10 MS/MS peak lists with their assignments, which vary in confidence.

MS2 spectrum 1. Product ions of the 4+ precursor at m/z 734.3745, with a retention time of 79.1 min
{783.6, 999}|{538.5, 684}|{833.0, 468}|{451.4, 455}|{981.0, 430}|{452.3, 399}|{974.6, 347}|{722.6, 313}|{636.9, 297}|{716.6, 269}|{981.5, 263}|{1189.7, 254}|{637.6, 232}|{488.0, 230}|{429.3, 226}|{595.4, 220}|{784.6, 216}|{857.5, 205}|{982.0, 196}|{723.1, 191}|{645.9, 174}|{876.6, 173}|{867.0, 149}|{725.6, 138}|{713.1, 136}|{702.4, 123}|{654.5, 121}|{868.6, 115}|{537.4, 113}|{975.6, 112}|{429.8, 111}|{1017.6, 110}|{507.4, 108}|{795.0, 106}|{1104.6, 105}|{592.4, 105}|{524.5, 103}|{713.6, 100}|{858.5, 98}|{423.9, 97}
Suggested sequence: [+304.2071]-VGGTNLGAPGAFGQSPFSQPPAPPHQN
Confidence: toss-up, 60%
Measured neutral mass: 2933.469 Da
Fragment ions:
{783.6, 999} = n/a|{538.5, 684} = n/a|{833.0, 468} = n/a|{451.4, 455} = n/a|{981.0, 430} = y19^2+|{452.3, 399} = n/a|{974.6, 347} = b8|{722.6, 313} = n/a|{636.9, 297} = n/a|{716.6, 269} = n/a|{981.5, 263} = n/a|{1189.7, 254} = n/a|{637.6, 232} = n/a|{488.0, 230} = n/a|{429.3, 226} = y8^2+|{595.4, 220} = n/a|{784.6, 216} = n/a|{857.5, 205} = y8|{982.0, 196} = n/a|{723.1, 191} = n/a|{645.9, 174} = n/a|{876.6, 173} = n/a|{867.0, 149} = n/a|{725.6, 138} = n/a|{713.1, 136} = n/a|{702.4, 123} = y13^2+ or b13^2+|{654.5, 121} = n/a|{868.6, 115} = y16^2+|{537.4, 113} = n/a|{975.6, 112} = n/a|{429.8, 111} = n/a|{1017.6, 110} = n/a|{507.4, 108} = n/a|{795.0, 106} = y15^2+|{1104.6, 105} = n/a|{592.4, 105} = y5|{524.5, 103} = n/a|{713.6, 100} = n/a|{858.5, 98} = n/a|{423.9, 97} = n/a

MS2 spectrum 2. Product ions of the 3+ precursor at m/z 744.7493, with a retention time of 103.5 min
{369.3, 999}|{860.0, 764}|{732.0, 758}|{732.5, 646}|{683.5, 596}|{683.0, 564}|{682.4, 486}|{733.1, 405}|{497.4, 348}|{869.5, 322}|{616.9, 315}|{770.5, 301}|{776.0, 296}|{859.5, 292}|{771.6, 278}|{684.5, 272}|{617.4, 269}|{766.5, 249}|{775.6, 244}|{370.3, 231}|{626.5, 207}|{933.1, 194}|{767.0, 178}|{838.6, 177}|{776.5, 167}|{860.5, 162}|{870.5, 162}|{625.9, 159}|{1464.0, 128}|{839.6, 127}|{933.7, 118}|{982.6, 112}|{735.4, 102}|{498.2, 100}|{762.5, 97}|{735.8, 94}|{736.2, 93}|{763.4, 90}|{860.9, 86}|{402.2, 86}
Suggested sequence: [+304.2071]-FLATTPN[+0.9840]SLLVSWQPPR
Confidence: likely, 80%
Measured neutral mass: 2231.226 Da
Fragment ions:
{369.3, 999} = y3|{860.0, 764} = n/a|{732.0, 758} = b11^2+|{732.5, 646} = n/a|{683.5, 596} = y5|{683.0, 564} = n/a|{682.4, 486} = b10^2+|{733.1, 405} = n/a|{497.4, 348} = y4|{869.5, 322} = y7|{616.9, 315} = b9-H2O^2+|{770.5, 301} = y6|{776.0, 296} = n/a|{859.5, 292} = b13-H2O^2+|{771.6, 278} = n/a|{684.5, 272} = y5 iso1|{617.4, 269} = n/a|{766.5, 249} = b12-H2O^2+|{775.6, 244} = b12^2+|{370.3, 231} = y3 iso1|{626.5, 207} = n/a|{933.1, 194} = n/a|{767.0, 178} = n/a|{838.6, 177} = b5|{776.5, 167} = n/a|{860.5, 162} = n/a|{870.5, 162} = y7 iso1|{625.9, 159} = b9^2+|{1464.0, 128} = n/a|{839.6, 127} = n/a|{933.7, 118} = n/a|{982.6, 112} = y8|{735.4, 102} = n/a|{498.2, 100} = y4 iso1|{762.5, 97} = n/a|{735.8, 94} = n/a|{736.2, 93} = n/a|{763.4, 90} = n/a|{860.9, 86} = n/a|{402.2, 86} = n/a

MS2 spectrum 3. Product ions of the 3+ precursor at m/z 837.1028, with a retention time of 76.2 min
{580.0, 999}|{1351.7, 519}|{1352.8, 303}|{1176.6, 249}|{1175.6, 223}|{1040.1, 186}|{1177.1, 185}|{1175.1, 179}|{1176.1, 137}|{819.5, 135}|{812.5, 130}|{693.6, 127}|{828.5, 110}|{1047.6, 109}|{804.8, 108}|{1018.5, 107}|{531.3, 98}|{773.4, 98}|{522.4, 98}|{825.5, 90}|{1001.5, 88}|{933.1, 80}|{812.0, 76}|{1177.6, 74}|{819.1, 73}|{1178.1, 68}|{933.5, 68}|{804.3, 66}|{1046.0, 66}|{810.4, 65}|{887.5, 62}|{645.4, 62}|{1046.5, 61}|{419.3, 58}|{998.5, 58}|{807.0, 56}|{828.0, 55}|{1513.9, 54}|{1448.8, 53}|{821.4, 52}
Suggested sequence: [+304.2071]-NPELERN[+0.9840]GLYPAYTGLPGSR
Confidence: likely, 80%
Measured neutral mass: 2508.287 Da
Fragment ions:
{580.0, 999} = b7^2+|{1351.7, 519} = y13|{1352.8, 303} = y13 iso1|{1176.6, 249} = n/a|{1175.6, 223} = n/a|{1040.1, 186} = n/a|{1177.1, 185} = n/a|{1175.1, 179} = n/a|{1176.1, 137} = n/a|{819.5, 135} = n/a|{812.5, 130} = n/a|{693.6, 127} = n/a|{828.5, 110} = n/a|{1047.6, 109} = b16^2+|{804.8, 108} = n/a|{1018.5, 107} = y10|{531.3, 98} = n/a|{773.4, 98} = n/a|{522.4, 98} = b6^2+|{825.5, 90} = n/a|{1001.5, 88} = y10-NH3|{933.1, 80} = y17^2+|{812.0, 76} = y15^2+|{1177.6, 74} = n/a|{819.1, 73} = n/a|{1178.1, 68} = n/a|{933.5, 68} = n/a|{804.3, 66} = n/a|{1046.0, 66} = y19^2+|{810.4, 65} = n/a|{887.5, 62} = b5|{645.4, 62} = b3|{1046.5, 61} = n/a|{419.3, 58} = b1|{998.5, 58} = n/a|{807.0, 56} = n/a|{828.0, 55} = n/a|{1513.9, 54} = n/a|{1448.8, 53} = y14-H2O|{821.4, 52} = b12-H2O^2+

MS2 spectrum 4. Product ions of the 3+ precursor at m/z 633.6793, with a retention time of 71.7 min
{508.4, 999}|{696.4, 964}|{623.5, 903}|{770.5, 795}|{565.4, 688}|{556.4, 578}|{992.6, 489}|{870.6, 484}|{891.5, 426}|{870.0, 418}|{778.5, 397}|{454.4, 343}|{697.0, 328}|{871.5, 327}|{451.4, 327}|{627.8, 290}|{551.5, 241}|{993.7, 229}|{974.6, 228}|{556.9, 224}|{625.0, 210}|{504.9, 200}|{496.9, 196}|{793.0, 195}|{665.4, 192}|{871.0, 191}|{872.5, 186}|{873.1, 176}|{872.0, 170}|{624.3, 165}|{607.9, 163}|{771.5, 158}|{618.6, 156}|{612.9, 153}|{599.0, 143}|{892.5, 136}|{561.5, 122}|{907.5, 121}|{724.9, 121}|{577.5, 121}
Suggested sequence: [+304.2071]-C[+57.0215]EAIITHFN[+0.9840]GK[+304.2071]
Confidence: near certain, 99%
Formula: C72[13C]14H137N17[15N]4O24S
Precursor mass error: -3.0 ppm
Intensity explained: 66%
Protein's organism: Homo sapiens
Measured neutral mass: 1898.016 Da
Order not shown by the fragments: C1-A3
Fragment ions:
{508.4, 999} = y2|{696.4, 964} = b9^2+|{623.5, 903} = y3|{770.5, 795} = y4|{565.4, 688} = b7^2+|{556.4, 578} = n/a|{992.6, 489} = b6|{870.6, 484} = n/a|{891.5, 426} = b5|{870.0, 418} = n/a|{778.5, 397} = b4|{454.4, 343} = y5^2+|{697.0, 328} = n/a|{871.5, 327} = n/a|{451.4, 327} = y1|{627.8, 290} = precursor-H2O^3+|{551.5, 241} = n/a|{993.7, 229} = b6 iso1|{974.6, 228} = b6-H2O|{556.9, 224} = n/a|{625.0, 210} = n/a|{504.9, 200} = y6^2+|{496.9, 196} = b6^2+|{793.0, 195} = n/a|{665.4, 192} = b3|{871.0, 191} = n/a|{872.5, 186} = n/a|{873.1, 176} = n/a|{872.0, 170} = n/a|{624.3, 165} = y3 iso1|{607.9, 163} = n/a|{771.5, 158} = y4 iso1|{618.6, 156} = n/a|{612.9, 153} = n/a|{599.0, 143} = n/a|{892.5, 136} = b5 iso1|{561.5, 122} = y7^2+|{907.5, 121} = y5|{724.9, 121} = b10^2+|{577.5, 121} = n/a

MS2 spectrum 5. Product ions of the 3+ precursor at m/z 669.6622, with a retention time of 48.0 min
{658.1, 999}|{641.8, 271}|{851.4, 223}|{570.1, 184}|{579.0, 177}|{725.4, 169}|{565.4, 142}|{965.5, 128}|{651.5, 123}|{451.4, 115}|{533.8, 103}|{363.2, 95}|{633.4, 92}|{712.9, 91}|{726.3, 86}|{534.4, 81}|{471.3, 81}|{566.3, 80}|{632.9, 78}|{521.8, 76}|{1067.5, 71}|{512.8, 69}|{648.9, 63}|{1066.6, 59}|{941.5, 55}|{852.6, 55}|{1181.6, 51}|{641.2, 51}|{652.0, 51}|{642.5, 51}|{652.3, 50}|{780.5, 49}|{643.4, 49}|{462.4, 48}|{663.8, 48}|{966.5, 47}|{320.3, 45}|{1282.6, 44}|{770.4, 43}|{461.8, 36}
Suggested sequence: [+304.2071]-VDC[+57.0215]TANTN[+0.9840]TC[+57.0215]NK[+304.2071]
Confidence: very likely, 95%
Formula: C68[13C]14H137N19[15N]4O30S2
Precursor mass error: -2.3 ppm
Intensity explained: 55%
Protein's organism: Homo sapiens
Measured neutral mass: 2005.965 Da
Order not shown by the fragments: V1-T4
Fragment ions:
{658.1, 999} = n/a|{641.8, 271} = b9^2+|{851.4, 223} = b5|{570.1, 184} = n/a|{579.0, 177} = y7^2+|{725.4, 169} = y3|{565.4, 142} = y2|{965.5, 128} = b6|{651.5, 123} = a3|{451.4, 115} = y1|{533.8, 103} = b7^2+|{363.2, 95} = y3^2+|{633.4, 92} = n/a|{712.9, 91} = b10-H2O^2+|{726.3, 86} = y3 iso1|{534.4, 81} = n/a|{471.3, 81} = y5^2+|{566.3, 80} = n/a|{632.9, 78} = b9-H2O^2+|{521.8, 76} = y6^2+|{1067.5, 71} = n/a|{512.8, 69} = y6-H2O^2+|{648.9, 63} = n/a|{1066.6, 59} = b7|{941.5, 55} = y5|{852.6, 55} = b5 iso1|{1181.6, 51} = b8|{641.2, 51} = n/a|{652.0, 51} = n/a|{642.5, 51} = n/a|{652.3, 50} = n/a|{780.5, 49} = b4|{643.4, 49} = n/a|{462.4, 48} = n/a|{663.8, 48} = precursor-H2O^3+|{966.5, 47} = b6 iso1|{320.3, 45} = n/a|{1282.6, 44} = b9|{770.4, 43} = n/a|{461.8, 36} = n/a

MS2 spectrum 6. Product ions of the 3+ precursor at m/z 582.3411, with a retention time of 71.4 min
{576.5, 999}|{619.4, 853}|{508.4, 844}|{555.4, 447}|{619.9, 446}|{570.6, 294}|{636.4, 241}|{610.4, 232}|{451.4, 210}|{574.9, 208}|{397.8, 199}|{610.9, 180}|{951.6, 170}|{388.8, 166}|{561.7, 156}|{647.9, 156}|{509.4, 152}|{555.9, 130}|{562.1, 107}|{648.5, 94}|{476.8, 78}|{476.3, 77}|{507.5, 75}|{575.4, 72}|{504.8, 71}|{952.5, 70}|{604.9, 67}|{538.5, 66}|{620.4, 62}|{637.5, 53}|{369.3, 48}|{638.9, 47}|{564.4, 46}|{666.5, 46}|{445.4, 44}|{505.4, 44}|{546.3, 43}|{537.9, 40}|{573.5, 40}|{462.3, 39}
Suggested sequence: [+304.2071]-VYVGN[+0.9840]LGTGAGK[+304.2071]
Confidence: very likely, 95%
Formula: C66[13C]14H131N15[15N]4O23
Precursor mass error: -0.1 ppm
Intensity explained: 72%
Protein's organism: Homo sapiens
Measured neutral mass: 1744.001 Da
Order not shown by the fragments: V1-V3, G4-L6, G9-A10
Fragment ions:
{576.5, 999} = precursor-H2O^3+|{619.4, 853} = b10^2+|{508.4, 844} = y2|{555.4, 447} = b8^2+|{619.9, 446} = n/a|{570.6, 294} = n/a|{636.4, 241} = y4|{610.4, 232} = b10-H2O^2+|{451.4, 210} = y1|{574.9, 208} = b9-H2O^2+|{397.8, 199} = y6^2+|{610.9, 180} = n/a|{951.6, 170} = b6|{388.8, 166} = y6-H2O^2+|{561.7, 156} = n/a|{647.9, 156} = b11^2+|{509.4, 152} = y2 iso1|{555.9, 130} = n/a|{562.1, 107} = n/a|{648.5, 94} = n/a|{476.8, 78} = n/a|{476.3, 77} = b6^2+|{507.5, 75} = n/a|{575.4, 72} = n/a|{504.8, 71} = b7^2+|{952.5, 70} = b6 iso1|{604.9, 67} = n/a|{538.5, 66} = n/a|{620.4, 62} = n/a|{637.5, 53} = y4 iso1|{369.3, 48} = y5^2+|{638.9, 47} = b11-H2O^2+|{564.4, 46} = n/a|{666.5, 46} = b3|{445.4, 44} = n/a|{505.4, 44} = n/a|{546.3, 43} = b8-H2O^2+|{537.9, 40} = n/a|{573.5, 40} = n/a|{462.3, 39} = n/a

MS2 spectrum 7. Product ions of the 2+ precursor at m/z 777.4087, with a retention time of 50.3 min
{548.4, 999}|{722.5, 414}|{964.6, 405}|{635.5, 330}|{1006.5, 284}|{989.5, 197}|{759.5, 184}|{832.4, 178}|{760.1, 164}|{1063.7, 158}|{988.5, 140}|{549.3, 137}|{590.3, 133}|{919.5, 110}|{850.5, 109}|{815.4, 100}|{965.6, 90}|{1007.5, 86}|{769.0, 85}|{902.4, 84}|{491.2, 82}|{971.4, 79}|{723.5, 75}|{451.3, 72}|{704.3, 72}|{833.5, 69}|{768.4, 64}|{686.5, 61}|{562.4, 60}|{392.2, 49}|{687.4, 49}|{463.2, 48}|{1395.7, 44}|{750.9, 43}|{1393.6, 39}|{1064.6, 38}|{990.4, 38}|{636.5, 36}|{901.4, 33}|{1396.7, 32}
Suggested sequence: FEDVVNQSSPK[+304.2071]
Confidence: near certain, 99%
Formula: C62[13C]7H109N15[15N]2O23
Precursor mass error: -1.9 ppm
Intensity explained: 86%
Protein's organism: Homo sapiens
Measured neutral mass: 1552.803 Da
Order not shown by the fragments: F1-D3
Fragment ions:
{548.4, 999} = y2|{722.5, 414} = y4|{964.6, 405} = y6|{635.5, 330} = y3|{1006.5, 284} = b9|{989.5, 197} = b9-NH3|{759.5, 184} = n/a|{832.4, 178} = b7|{760.1, 164} = n/a|{1063.7, 158} = y7|{988.5, 140} = b9-H2O|{549.3, 137} = y2 iso1|{590.3, 133} = b5|{919.5, 110} = b8|{850.5, 109} = y5|{815.4, 100} = b7-NH3|{965.6, 90} = y6 iso1|{1007.5, 86} = b9 iso1|{769.0, 85} = n/a|{902.4, 84} = b8-NH3|{491.2, 82} = b4|{971.4, 79} = n/a|{723.5, 75} = y4 iso1|{451.3, 72} = y1|{704.3, 72} = b6|{833.5, 69} = n/a|{768.4, 64} = precursor-H2O^2+|{686.5, 61} = b6-H2O|{562.4, 60} = a5|{392.2, 49} = b3|{687.4, 49} = n/a|{463.2, 48} = a4|{1395.7, 44} = n/a|{750.9, 43} = n/a|{1393.6, 39} = n/a|{1064.6, 38} = y7 iso1|{990.4, 38} = b9-NH3 iso1|{636.5, 36} = y3 iso1|{901.4, 33} = b8-H2O|{1396.7, 32} = n/a

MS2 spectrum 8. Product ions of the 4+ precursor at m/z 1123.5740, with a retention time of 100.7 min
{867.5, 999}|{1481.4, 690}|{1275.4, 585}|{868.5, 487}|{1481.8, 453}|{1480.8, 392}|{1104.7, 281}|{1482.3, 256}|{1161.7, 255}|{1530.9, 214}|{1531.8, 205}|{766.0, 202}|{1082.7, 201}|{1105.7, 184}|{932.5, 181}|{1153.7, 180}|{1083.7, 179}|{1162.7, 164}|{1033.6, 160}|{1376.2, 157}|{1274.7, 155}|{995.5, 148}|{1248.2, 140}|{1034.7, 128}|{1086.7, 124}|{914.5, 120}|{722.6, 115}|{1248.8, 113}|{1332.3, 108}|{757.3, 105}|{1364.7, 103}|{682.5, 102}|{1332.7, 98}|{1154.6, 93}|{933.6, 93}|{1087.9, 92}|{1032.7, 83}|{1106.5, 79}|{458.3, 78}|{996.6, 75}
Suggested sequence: [+304.2071]-YTLSYTAGPQGSPLSDPDVQITGNNIMLVASQPALQGPER with an M+1 precursor
Confidence: very likely, 85%
Formula: C190[13C]7H314N50[15N]2O65S
Intensity explained: 65%
Protein's organism: Homo sapiens
Measured neutral mass: 4490.267 Da (M+1 peak)
Order not shown by the fragments: Y1-L3, S4-Y5, P9-G11, P13-S15, P17-I21, T22-V29, P33-Q36, G37-R40
Fragment ions:
{867.5, 999} = y8|{1481.4, 690} = n/a|{1275.4, 585} = n/a|{868.5, 487} = y8 iso1|{1481.8, 453} = n/a|{1480.8, 392} = y28^2+|{1104.7, 281} = b7|{1482.3, 256} = n/a|{1161.7, 255} = b8|{1530.9, 214} = b12|{1531.8, 205} = b12 iso1|{766.0, 202} = b12^2+|{1082.7, 201} = y10|{1105.7, 184} = b7 iso1|{932.5, 181} = b5|{1153.7, 180} = y11|{1083.7, 179} = n/a|{1162.7, 164} = b8 iso1|{1033.6, 160} = b6|{1376.2, 157} = n/a|{1274.7, 155} = y24^2+|{995.5, 148} = y9|{1248.2, 140} = b21^2+|{1034.7, 128} = b6 iso1|{1086.7, 124} = b7-H2O|{914.5, 120} = b5-H2O or b15^2+|{722.6, 115} = b11^2+|{1248.8, 113} = n/a|{1332.3, 108} = y25^2+|{757.3, 105} = n/a|{1364.7, 103} = n/a|{682.5, 102} = b3|{1332.7, 98} = n/a|{1154.6, 93} = y11 iso1|{933.6, 93} = b5 iso1|{1087.9, 92} = n/a|{1032.7, 83} = n/a|{1106.5, 79} = n/a|{458.3, 78} = y4|{996.6, 75} = y9 iso1

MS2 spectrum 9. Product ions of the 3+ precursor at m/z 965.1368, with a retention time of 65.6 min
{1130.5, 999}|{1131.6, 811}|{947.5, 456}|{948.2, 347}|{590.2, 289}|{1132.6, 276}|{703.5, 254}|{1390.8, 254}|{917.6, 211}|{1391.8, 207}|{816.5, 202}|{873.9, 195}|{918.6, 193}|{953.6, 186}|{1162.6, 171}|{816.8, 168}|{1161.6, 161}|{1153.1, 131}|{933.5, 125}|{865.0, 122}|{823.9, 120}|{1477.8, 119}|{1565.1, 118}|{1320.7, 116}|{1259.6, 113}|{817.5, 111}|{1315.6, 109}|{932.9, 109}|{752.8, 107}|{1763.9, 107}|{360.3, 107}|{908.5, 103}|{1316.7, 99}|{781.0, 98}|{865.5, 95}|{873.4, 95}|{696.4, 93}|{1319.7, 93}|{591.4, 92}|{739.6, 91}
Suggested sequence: [+304.2071]-EGVILTN[+0.9840]ESAASTGQPDNDVTEGQR
Confidence: very likely, 90%
Formula: C112[13C]7H194N32[15N]2O49
Precursor mass error: -0.8 ppm
Intensity explained: 55%
Protein's organism: Homo sapiens
Measured neutral mass: 2892.389 Da
Order not shown by the fragments: E1-I4, N7-E8, S9-A10, G14-Q15, P16-E22, G23-R25
Fragment ions:
{1130.5, 999} = y10|{1131.6, 811} = y10 iso1|{947.5, 456} = n/a|{948.2, 347} = n/a|{590.2, 289} = y5 or b3|{1132.6, 276} = n/a|{703.5, 254} = b4|{1390.8, 254} = b11|{917.6, 211} = b6|{1391.8, 207} = b11 iso1|{816.5, 202} = b5|{873.9, 195} = n/a|{918.6, 193} = n/a|{953.6, 186} = n/a|{1162.6, 171} = n/a|{816.8, 168} = n/a|{1161.6, 161} = b8|{1153.1, 131} = n/a|{933.5, 125} = n/a|{865.0, 122} = n/a|{823.9, 120} = n/a|{1477.8, 119} = b12|{1565.1, 118} = n/a|{1320.7, 116} = n/a|{1259.6, 113} = n/a|{817.5, 111} = n/a|{1315.6, 109} = y12|{932.9, 109} = n/a|{752.8, 107} = n/a|{1763.9, 107} = b15|{360.3, 107} = y3|{908.5, 103} = n/a|{1316.7, 99} = y12 iso1|{781.0, 98} = b13-H2O^2+|{865.5, 95} = n/a|{873.4, 95} = b15-H2O^2+|{696.4, 93} = n/a|{1319.7, 93} = b10|{591.4, 92} = n/a|{739.6, 91} = b12^2+

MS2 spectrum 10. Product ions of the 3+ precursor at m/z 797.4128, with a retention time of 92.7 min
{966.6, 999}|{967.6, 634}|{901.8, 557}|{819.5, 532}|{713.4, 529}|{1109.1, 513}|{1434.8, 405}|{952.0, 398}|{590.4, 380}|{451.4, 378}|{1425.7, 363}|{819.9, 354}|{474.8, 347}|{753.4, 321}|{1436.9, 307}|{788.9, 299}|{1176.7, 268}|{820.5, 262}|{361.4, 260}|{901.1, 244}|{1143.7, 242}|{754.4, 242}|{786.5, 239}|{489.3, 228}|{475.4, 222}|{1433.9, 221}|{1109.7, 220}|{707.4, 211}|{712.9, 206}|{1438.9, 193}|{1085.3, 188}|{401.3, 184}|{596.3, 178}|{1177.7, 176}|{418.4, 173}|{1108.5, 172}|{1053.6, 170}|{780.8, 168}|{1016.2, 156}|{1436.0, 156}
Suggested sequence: [+304.2071]-TLQATFPGAFGELYTQN[+0.9840]AR
Confidence: toss-up, 50%
Other contenders: [+304.2071]-TLQATFPGAFGELYTQ[+0.9840]NAR [long shot, 35%]
The site of the modification is ambiguous.
Protein's organism: Homo sapiens
Measured neutral mass: 2389.217 Da
Fragment ions, taking the likeliest candidate:
{966.6, 999} = b6|{967.6, 634} = b6 iso1|{901.8, 557} = n/a|{819.5, 532} = n/a|{713.4, 529} = n/a|{1109.1, 513} = n/a|{1434.8, 405} = n/a|{952.0, 398} = n/a|{590.4, 380} = y5|{451.4, 378} = n/a|{1425.7, 363} = n/a|{819.9, 354} = b13^2+|{474.8, 347} = n/a|{753.4, 321} = y6|{1436.9, 307} = n/a|{788.9, 299} = n/a|{1176.7, 268} = n/a|{820.5, 262} = n/a|{361.4, 260} = y3|{901.1, 244} = b14^2+|{1143.7, 242} = n/a|{754.4, 242} = n/a|{786.5, 239} = y14^2+|{489.3, 228} = y4|{475.4, 222} = n/a|{1433.9, 221} = n/a|{1109.7, 220} = n/a|{707.4, 211} = n/a|{712.9, 206} = y13^2+|{1438.9, 193} = n/a|{1085.3, 188} = n/a|{401.3, 184} = n/a|{596.3, 178} = b9^2+|{1177.7, 176} = n/a|{418.4, 173} = n/a|{1108.5, 172} = b18^2+|{1053.6, 170} = n/a|{780.8, 168} = n/a|{1016.2, 156} = n/a|{1436.0, 156} = n/a

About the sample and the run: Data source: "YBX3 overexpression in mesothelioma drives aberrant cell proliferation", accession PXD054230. organism=Homo sapiens. Sample details: material: cultured cells; extract: OOPS interface (RNA-bound proteins); mixed conditions: mesothelioma patient-derived cell lines 7T, 8T, 13T and healthy primary control cells. Enzyme: trypsin. Fragment spectra were generated by CID and measured on Orbitrap Fusion Lumos. Fragment tolerance: 0.5 m/z.